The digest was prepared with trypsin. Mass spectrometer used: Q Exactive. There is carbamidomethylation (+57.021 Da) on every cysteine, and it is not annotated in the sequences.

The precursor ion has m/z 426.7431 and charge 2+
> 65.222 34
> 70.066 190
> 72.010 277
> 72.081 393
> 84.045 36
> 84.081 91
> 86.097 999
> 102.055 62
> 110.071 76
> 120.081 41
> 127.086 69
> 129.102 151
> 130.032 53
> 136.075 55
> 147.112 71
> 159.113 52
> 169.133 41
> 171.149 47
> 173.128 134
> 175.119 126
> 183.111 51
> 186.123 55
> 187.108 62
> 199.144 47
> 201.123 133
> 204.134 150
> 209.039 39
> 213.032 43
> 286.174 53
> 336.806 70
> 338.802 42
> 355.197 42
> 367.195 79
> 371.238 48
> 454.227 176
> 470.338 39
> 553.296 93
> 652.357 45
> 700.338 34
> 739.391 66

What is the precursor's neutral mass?
In daltons, 851.472, from (m/z − 1.00728) × 2.

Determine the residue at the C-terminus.
The residue is lysine (K).

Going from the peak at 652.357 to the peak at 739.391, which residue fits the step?
Between the peaks lies a gap of 87.034, matching serine (S), for which the residue mass is 87.032.

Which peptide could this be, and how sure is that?
* LSVVSYGK (confidence 99%)

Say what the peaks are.
72.081 -> immonium V | 84.081 -> immonium K-NH3 | 86.097 -> immonium L/I | 129.102 -> y1-H2O | 136.075 -> immonium Y | 147.112 -> y1 | 171.149 -> internal VV-CO | 173.128 -> a2 | 183.111 -> b2-H2O | 186.123 -> y2-H2O | 187.108 -> y2-NH3 | 199.144 -> internal VV | 201.123 -> b2 | 204.134 -> y2 | 286.174 -> internal SVV | 367.195 -> y3 | 454.227 -> y4 | 553.296 -> y5 | 652.357 -> y6 | 739.391 -> y7

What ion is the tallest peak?
The annotation at m/z 86.097 is immonium L/I, which stands for the immonium ion of leucine or isoleucine.

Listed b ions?
b2.

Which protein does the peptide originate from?
Peptidoglycan-associated protein (pal, A0A0K2GHI3), residues 212 to 219.

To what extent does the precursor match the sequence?
A theoretical m/z of 426.7449 puts the error at -4.2 ppm.